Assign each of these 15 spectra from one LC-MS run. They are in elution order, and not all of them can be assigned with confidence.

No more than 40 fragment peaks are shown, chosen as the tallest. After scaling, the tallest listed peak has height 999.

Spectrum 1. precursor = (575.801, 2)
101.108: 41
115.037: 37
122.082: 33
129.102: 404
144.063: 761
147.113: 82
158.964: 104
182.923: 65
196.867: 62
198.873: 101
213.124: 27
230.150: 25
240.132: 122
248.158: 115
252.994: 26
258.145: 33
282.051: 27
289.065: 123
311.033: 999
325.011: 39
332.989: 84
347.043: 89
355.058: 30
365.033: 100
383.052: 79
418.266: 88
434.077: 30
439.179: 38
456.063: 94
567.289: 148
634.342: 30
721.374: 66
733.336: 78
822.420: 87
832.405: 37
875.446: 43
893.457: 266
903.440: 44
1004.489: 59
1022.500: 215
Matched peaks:
y1-H2O: 129.102
y9: 893.457
y10: 1022.500
precursor-NH3++: 567.289
b2-H2O: 240.132
y2: 248.158
y4: 418.266
y8: 822.420
y1: 147.113
b7: 733.336
y7: 721.374
b10: 1004.489
b9: 903.440
y9-H2O: 875.446
a1: 101.108
b8: 832.405
b2: 258.145
y6: 634.342
a2: 230.150
Putative peptide: KEATSTDVATK
Match confidence: 0.99
Modified residues: none | Share of listed intensity explained: 40% | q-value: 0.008

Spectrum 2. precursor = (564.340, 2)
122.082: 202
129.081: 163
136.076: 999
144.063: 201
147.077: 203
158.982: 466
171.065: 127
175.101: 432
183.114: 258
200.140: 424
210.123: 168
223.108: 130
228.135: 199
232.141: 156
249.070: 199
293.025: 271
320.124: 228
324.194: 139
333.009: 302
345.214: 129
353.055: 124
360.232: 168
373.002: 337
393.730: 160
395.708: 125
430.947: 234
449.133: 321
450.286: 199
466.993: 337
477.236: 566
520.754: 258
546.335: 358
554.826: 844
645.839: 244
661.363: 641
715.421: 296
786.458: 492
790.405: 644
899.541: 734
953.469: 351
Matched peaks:
y8: 899.541
y7: 786.458
a2: 200.140
y6: 715.421
b2: 228.135
b2-H2O: 210.123
y7++: 393.730
b3-NH3: 324.194
Putative peptide: QVLANQKAVR via the M+1 peak
Match confidence: 0.65

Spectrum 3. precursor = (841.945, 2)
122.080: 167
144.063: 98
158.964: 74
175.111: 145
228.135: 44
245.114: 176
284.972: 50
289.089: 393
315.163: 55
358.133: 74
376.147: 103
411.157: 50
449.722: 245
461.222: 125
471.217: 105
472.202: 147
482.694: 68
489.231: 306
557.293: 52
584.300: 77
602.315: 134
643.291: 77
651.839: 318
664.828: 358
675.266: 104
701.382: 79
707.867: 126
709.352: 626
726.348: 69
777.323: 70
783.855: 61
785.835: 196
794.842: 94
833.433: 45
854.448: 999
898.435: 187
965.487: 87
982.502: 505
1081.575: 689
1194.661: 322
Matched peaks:
y9: 854.448
y11: 1081.575
y10: 982.502
y12: 1194.661
b5: 489.231
b5-NH3: 472.202
b6: 602.315
b5-H2O: 471.217
b4: 376.147
b7: 701.382
b6-H2O: 584.300
b4-H2O: 358.133
precursor-NH3++: 833.433
internal NL: 228.135
Putative peptide: SSSNLIVQPGGPGGERK
Match confidence: 0.90
Modified residues: none | Share of listed intensity explained: 47% | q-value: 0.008

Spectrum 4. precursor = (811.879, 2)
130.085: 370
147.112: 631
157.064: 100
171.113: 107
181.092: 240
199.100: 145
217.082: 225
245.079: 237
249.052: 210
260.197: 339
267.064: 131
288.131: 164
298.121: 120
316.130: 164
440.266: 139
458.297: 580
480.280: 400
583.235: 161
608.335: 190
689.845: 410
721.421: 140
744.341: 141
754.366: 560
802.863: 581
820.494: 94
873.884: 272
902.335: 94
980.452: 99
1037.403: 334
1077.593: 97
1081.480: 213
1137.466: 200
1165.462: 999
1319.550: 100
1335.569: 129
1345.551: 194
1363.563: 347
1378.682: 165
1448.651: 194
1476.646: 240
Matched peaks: nothing assigned
Putative peptide: no peptide assigned

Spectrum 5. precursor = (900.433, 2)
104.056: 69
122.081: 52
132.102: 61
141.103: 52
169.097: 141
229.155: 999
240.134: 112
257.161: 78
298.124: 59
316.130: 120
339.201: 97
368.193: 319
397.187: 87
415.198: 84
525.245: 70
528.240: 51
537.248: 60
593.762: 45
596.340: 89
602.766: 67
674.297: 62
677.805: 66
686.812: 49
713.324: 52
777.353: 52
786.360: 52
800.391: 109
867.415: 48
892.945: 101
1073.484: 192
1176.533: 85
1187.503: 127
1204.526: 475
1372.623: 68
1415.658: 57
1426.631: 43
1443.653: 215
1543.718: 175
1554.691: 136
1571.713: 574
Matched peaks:
y2: 229.155
b15: 1571.713
b11: 1204.526
internal PAAQ: 368.193
b14: 1443.653
b10: 1073.484
a15: 1543.718
internal PA: 169.097
b15-NH3: 1554.691
b11-NH3: 1187.503
internal PAA: 240.134
b7: 800.391
y3-H2O: 339.201
y6: 596.340
a11: 1176.533
b13: 1372.623
b11++: 602.766
b13-H2O++: 677.805
y1: 132.102
b10++: 537.248
a14: 1415.658
b15-H2O++: 777.353
b14-H2O++: 713.324
b15++: 786.360
internal PA-CO: 141.103
b10-H2O++: 528.240
b13++: 686.812
b11-H2O++: 593.762
b14-NH3: 1426.631
Putative peptide: QTAERVDGSEMPAAQPL
Match confidence: 0.90
Modified residues: none | Share of listed intensity explained: 85% | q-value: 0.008

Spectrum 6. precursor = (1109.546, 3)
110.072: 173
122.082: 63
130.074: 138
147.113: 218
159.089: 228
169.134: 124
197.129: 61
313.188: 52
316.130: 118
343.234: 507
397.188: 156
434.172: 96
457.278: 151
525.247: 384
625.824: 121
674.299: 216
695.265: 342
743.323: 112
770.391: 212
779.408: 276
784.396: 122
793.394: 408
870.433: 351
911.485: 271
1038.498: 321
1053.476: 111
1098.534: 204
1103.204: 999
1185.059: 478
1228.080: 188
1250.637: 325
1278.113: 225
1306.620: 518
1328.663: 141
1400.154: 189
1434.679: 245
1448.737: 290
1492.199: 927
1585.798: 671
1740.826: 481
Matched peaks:
precursor-H2O+++: 1103.204
b28++: 1492.199
b13: 1585.798
b25++: 1306.620
y3: 343.234
y18: 1740.826
b22++: 1185.059
b10: 1250.637
y21++: 1038.498
b12: 1448.737
b7: 911.485
y27-NH3++: 1434.679
W immonium: 159.089
b24++: 1278.113
y1: 147.113
H immonium: 110.072
y4: 457.278
y14: 1328.663
internal PV-CO: 169.134
b13-H2O++: 784.396
b10++: 625.824
internal PV: 197.129
b3: 313.188
Putative peptide: LAQQQRWPNQPTHPNNSGAAGDSVGWANPVK via the M+1 peak
Match confidence: 0.90
Modified residues: none | Share of listed intensity explained: 68% | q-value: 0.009

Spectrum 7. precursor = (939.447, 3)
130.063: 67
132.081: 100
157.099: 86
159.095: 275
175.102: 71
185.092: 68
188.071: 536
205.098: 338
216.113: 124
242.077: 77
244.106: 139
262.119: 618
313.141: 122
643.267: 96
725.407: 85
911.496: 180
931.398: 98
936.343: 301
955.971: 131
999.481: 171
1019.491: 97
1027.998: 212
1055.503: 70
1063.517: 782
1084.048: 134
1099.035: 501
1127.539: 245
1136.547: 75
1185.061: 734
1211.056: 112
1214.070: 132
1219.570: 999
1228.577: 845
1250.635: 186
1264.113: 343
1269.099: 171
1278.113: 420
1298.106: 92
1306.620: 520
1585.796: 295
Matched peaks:
b23-H2O++: 1219.570
b23++: 1228.577
b19++: 1063.517
b22++: 1185.061
y2: 262.119
b25++: 1306.620
b20++: 1099.035
b24++: 1278.113
y1: 205.098
b13: 1585.796
b21++: 1127.539
b18++: 1027.998
b10: 1250.635
b17++: 999.481
b24-H2O++: 1269.099
y2-H2O: 244.106
b16++: 955.971
b18-NH3++: 1019.491
b25-NH3++: 1298.106
b6: 725.407
Putative peptide: LAQQQRWPNQPTHPNNSGAAGDSVGW
Match confidence: 0.99
Modified residues: none | Share of listed intensity explained: 71% | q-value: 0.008

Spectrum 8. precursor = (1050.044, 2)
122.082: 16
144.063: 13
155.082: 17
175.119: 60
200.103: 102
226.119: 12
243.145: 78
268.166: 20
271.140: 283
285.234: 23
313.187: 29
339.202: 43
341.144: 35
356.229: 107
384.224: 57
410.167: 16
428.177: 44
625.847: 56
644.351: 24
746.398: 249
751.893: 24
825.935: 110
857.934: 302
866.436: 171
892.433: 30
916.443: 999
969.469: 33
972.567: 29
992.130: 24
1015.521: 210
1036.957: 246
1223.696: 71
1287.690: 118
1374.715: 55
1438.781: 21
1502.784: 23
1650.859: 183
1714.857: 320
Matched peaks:
y15: 1714.857
y15++: 857.934
b4: 271.140
y6: 746.398
y15-CH4SO: 1650.859
y11: 1287.690
y15-CH4SO++: 825.935
a5: 356.229
b3: 200.103
a4: 243.145
y11-CH4SO: 1223.696
y1: 175.119
b5: 384.224
y12: 1374.715
internal PDQS: 428.177
internal PDQ: 341.144
y8: 972.567
internal GAAI: 313.187
y11++: 644.351
y13++: 751.893
y13: 1502.784
y13-CH4SO: 1438.781
Putative peptide: AGAAIPDQSPAM(ox)IIPSQMKR via the M+1 peak
Match confidence: 0.90
Modified residues: oxidation on M12 | Share of listed intensity explained: 55% | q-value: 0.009

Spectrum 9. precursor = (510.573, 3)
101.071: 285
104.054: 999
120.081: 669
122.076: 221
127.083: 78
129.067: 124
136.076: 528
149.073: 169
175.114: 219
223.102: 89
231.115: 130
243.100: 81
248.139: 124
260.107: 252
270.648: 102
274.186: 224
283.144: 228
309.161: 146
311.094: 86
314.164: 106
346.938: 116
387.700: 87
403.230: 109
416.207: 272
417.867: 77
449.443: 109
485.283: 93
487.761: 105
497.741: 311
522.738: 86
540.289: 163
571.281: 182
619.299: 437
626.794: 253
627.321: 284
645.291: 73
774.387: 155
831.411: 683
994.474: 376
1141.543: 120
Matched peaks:
M immonium: 104.054
y7: 831.411
F immonium: 120.081
Y immonium: 136.076
y8: 994.474
y8++: 497.741
a2: 101.071
y5: 627.321
y7++: 416.207
y10-NH3++: 626.794
b3: 260.107
y2: 274.186
y9++: 571.281
y4: 540.289
y6: 774.387
b2: 129.067
y9: 1141.543
y3: 403.230
y5++: 314.164
y4++: 270.648
y6++: 387.700
Putative peptide: GAMQFYGFSHEVR via the M+1 peak
Match confidence: 0.99
Modified residues: none | Share of listed intensity explained: 70% | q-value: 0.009

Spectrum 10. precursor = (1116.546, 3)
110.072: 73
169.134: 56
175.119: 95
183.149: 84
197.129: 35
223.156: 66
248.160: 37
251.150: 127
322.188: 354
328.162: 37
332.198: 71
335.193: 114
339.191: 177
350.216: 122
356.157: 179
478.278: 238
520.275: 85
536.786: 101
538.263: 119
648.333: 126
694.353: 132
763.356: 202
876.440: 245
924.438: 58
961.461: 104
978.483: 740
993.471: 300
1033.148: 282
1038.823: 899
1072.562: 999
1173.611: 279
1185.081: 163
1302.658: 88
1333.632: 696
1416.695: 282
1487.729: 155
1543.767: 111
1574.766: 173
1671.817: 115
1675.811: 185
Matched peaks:
y10: 1072.562
b9: 978.483
b13: 1333.632
y13: 1416.695
y11: 1173.611
y8: 876.440
b4: 478.278
y7: 763.356
y16: 1675.811
internal PSGN: 356.157
y15: 1574.766
y23++: 1185.081
y14: 1487.729
b2: 251.150
y6: 648.333
b3: 350.216
b16: 1671.817
y3: 335.193
b15: 1543.767
b9-NH3: 961.461
y10++: 536.786
y12: 1302.658
y5: 520.275
H immonium: 110.072
a2: 223.156
internal PV-CO: 169.134
y2: 248.160
internal PV: 197.129
Putative peptide: HLVQPTNGMPSGNPLQTSANETPVLDQNASTK via the M+1 peak
Match confidence: 0.98
Modified residues: none | Share of listed intensity explained: 69% | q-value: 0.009

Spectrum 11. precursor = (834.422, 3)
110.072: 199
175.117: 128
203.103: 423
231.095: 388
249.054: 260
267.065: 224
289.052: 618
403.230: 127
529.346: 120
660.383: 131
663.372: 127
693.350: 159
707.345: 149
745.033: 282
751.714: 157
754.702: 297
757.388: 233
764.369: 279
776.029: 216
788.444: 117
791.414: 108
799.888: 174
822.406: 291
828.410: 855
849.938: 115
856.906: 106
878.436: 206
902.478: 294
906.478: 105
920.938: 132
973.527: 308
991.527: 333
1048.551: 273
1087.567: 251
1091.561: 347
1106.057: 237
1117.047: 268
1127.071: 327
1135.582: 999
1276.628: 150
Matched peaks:
y21++: 1135.582
precursor-NH3+++: 828.410
a2: 203.103
b2: 231.095
y18++: 991.527
y21-NH3++: 1127.071
y9: 973.527
y8: 902.478
b14++: 764.369
y19++: 1048.551
y10: 1087.567
y21+++: 757.388
H immonium: 110.072
b15++: 799.888
b12: 1276.628
b13++: 707.345
b17++: 920.938
y6: 660.383
y1: 175.117
y5: 529.346
y7: 788.444
y15++: 849.938
b16++: 856.906
y16++: 906.478
Putative peptide: TESSNGLIRGFNHNANQMLGIAR via the M+1 peak
Match confidence: 0.99
Modified residues: none | Share of listed intensity explained: 63% | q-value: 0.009

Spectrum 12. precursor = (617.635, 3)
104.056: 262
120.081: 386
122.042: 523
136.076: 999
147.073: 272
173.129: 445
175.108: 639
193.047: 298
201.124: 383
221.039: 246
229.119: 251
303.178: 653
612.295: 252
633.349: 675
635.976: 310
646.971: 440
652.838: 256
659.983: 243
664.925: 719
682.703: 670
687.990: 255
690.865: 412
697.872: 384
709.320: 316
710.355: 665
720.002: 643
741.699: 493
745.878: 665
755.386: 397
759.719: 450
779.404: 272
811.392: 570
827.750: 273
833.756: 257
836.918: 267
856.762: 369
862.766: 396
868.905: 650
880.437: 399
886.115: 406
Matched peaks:
y13++: 745.878
y12++: 710.355
y2: 303.178
y15++: 868.905
y14++: 811.392
F immonium: 120.081
a2: 201.124
y11++: 652.838
b2: 229.119
Putative peptide: IDMADEVINAGRFDQR via the M+1 peak
Match confidence: 0.90
Modified residues: none | Share of listed intensity explained: 26% | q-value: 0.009

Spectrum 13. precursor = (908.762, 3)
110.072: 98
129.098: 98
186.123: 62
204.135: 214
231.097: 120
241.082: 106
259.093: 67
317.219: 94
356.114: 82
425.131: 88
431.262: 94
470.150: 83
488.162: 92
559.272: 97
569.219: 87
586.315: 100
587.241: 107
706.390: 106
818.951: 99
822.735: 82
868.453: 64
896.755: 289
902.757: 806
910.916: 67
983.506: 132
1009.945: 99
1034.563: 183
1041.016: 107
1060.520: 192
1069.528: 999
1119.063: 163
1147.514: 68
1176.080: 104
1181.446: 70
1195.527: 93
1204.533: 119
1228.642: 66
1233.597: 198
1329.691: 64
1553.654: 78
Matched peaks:
y20++: 1069.528
precursor-H2O+++: 902.757
y2: 204.135
y23++: 1233.597
y20-H2O++: 1060.520
y9: 1034.563
y21++: 1119.063
y18++: 983.506
a2: 231.097
b22++: 1204.533
y19++: 1041.016
y6: 706.390
b2-H2O: 241.082
y22++: 1176.080
y10++: 586.315
b19++: 1009.945
H immonium: 110.072
y3: 317.219
y4: 431.262
b22-H2O++: 1195.527
b4: 488.162
internal GDTE(na): 425.131
b5-H2O: 569.219
b4-H2O: 470.150
y23+++: 822.735
b15: 1553.654
b21++: 1147.514
b2: 259.093
y11: 1228.642
y12: 1329.691
y2-H2O: 186.123
Putative peptide: EEDNVGDTEVALTTGHSQLFQNLGK and a sodium ion in place of a proton (+21.982 Da), position not fixed by the fragments
Match confidence: 0.90

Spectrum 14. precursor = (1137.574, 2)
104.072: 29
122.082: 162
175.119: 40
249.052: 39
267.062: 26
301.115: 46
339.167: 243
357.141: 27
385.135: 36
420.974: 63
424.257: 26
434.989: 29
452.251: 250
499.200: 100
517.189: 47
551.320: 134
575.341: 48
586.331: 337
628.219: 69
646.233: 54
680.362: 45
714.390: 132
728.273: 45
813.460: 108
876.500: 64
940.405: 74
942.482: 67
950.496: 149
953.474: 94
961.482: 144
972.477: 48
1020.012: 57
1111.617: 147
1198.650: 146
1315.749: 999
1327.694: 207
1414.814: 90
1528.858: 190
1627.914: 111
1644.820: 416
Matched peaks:
y13: 1315.749
y15: 1528.858
y16: 1627.914
y14: 1414.814
b9-H2O: 940.405
b6-H2O: 628.219
y8: 876.500
b6: 646.233
y5: 575.341
b5: 517.189
internal NGE: 301.115
b7-NH3: 728.273
Putative peptide: EDTNGEVNVPSAALTSIDSLIK via the M+1 peak
Match confidence: 0.90
Modified residues: none | Share of listed intensity explained: 36% | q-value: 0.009

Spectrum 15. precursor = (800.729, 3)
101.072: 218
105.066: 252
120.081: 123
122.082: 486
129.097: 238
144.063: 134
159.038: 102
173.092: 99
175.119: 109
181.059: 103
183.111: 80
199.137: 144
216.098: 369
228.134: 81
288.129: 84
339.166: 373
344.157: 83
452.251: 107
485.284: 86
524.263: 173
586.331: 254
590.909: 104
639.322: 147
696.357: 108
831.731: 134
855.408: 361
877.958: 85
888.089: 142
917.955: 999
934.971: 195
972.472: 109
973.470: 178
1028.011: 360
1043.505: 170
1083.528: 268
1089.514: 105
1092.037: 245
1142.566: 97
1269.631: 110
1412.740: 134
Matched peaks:
b2: 216.098
y18++: 1028.011
y19-NH3++: 1083.528
y19++: 1092.037
Q immonium: 101.072
y17++: 934.971
y8 13C: 973.470
y4: 524.263
y9: 1043.505
y13: 1412.740
F immonium: 120.081
y8: 972.472
y6: 696.357
y10: 1142.566
b3: 344.157
Putative peptide: SQQWDNNIAAKVAEFTATFEK via the M+2 peak
Match confidence: 0.90
Modified residues: none | Share of listed intensity explained: 37%

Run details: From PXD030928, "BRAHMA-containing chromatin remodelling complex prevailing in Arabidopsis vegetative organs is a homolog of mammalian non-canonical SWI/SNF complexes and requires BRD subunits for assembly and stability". Derived from Arabidopsis thaliana. The study uses GFP-trap immunoprecipitation followed by mass spectrometry to define the subunit composition of Arabidopsis SWI/SNF complexes built around the BRM ATPase. Baits include BRM-GFP, BRD1-GFP, BDH2-GFP and SWP73B-YFP, and BRM-GFP pull-downs are repeated in brd double and triple mutant backgrounds, with and without proteasome inhibition by MG132. 14-day-old seedlings grown in liquid half-strength MS; GFP-Trap agarose immunoprecipitation, on-bead trypsin digestion; Evosep One with EV-106 C18 column, 88 min gradient, Orbitrap Exploris 480, data-dependent acquisition with HCD fragmentation. Conditions of this sample: strain: Col-0; extract: GFP-Trap immunoprecipitate, on-bead tryptic digest. The protease here was trypsin. Which instrument? Orbitrap Exploris 480.